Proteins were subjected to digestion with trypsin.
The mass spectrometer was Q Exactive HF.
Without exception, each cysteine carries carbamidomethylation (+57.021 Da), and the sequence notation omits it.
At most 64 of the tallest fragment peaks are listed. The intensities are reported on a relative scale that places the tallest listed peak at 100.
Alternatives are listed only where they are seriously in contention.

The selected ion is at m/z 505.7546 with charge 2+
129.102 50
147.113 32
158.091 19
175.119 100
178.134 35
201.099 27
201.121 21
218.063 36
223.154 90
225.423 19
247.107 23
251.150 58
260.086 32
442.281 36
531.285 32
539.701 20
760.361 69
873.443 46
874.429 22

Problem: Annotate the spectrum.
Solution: 175.119 [y1]; 531.285 [y4]; 760.361 [y7]; 873.443 [y8]; 251.150 [b2]; 158.091 [y1-NH3]; 223.154 [a2]

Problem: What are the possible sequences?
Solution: HLGGDQVER
ID confidence: confident, 99%

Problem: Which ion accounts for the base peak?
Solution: The ion observed at m/z 175.119 is y1. It represents the last residue (R), charge 1+.